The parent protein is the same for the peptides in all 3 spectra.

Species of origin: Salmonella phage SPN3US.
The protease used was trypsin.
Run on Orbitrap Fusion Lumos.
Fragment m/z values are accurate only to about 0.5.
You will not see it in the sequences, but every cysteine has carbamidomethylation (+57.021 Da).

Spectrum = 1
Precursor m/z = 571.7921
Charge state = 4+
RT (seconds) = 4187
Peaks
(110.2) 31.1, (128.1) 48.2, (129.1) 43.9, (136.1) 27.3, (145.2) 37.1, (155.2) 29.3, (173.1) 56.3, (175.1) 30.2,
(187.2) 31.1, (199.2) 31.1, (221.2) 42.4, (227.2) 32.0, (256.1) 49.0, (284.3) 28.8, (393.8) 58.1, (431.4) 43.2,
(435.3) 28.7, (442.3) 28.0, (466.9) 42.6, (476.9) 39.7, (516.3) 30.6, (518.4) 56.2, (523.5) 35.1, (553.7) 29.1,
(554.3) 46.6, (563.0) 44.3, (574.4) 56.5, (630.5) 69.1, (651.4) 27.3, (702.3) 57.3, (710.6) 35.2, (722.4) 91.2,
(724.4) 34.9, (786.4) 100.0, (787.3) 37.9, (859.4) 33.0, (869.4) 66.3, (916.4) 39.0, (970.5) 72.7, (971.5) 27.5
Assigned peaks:
175.1 y1
221.2 y3++
554.3 y4
724.4 y6
431.4 y7++
466.9 y8++
523.5 y9++
630.5 y11++
710.6 y12++
110.2 immonium H
136.1 immonium Y
Best candidate: YKLTDDECLTIAHAVLEHR (99%)

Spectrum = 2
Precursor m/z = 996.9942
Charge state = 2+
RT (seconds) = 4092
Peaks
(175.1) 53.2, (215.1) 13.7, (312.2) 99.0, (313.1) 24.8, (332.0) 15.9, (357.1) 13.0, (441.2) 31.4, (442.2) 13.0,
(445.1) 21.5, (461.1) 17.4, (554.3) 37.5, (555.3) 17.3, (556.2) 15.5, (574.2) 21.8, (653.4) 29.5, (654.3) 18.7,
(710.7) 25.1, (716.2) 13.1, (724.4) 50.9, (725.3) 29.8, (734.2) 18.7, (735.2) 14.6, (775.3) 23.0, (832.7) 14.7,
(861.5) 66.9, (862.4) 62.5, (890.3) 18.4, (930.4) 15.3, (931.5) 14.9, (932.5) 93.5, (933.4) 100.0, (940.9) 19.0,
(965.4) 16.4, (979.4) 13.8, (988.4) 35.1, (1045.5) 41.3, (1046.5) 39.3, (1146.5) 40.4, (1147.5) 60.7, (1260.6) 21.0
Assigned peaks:
175.1 y1
312.2 y2
441.2 y3
554.3 y4
653.4 y5
724.4 y6
861.5 y7
932.5 y8
1045.5 y9
1146.5 y10
710.7 y12++
775.3 y13++
940.9 y16++
215.1 b2
445.1 b4
574.2 b5
734.2 b6
716.2 b6-H2O
930.4 b8-H2O
442.2 y3 13C
555.3 y4 13C
725.3 y6 13C
Best candidate: LTDDECLTIAHAVLEHR (99%)

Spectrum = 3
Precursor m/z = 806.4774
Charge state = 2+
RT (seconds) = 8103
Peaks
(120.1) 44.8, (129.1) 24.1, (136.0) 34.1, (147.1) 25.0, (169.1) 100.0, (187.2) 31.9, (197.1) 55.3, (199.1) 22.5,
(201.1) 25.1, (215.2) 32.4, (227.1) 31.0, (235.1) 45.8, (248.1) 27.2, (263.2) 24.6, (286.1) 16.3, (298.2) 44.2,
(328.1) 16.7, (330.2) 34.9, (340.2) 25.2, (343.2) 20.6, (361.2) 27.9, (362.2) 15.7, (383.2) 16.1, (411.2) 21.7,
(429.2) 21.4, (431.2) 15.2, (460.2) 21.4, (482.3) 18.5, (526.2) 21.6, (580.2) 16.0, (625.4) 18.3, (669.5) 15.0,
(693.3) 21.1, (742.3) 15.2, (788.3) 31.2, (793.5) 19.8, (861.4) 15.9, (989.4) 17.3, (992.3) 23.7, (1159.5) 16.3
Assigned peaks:
147.1 y1
248.1 y2
482.3 y4
460.2 y8++
989.4 y9
1159.5 y11
580.2 y11++
227.1 b2
340.2 b3
129.1 y1-H2O
199.1 a2
693.3 y6-NH3 or y13++
120.1 immonium F
Best candidate: LILIAVAAHDIFSTK (99%)

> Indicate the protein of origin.
Putative HD domain protein (SPN3US_0251, G5DEZ4).

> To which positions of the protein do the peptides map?
LILIAVAAHDIFSTK (55-69), YKLTDDECLTIAHAVLEHR (94-112), LTDDECLTIAHAVLEHR (96-112).

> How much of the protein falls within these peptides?
34 of the 223 residues, or 15%.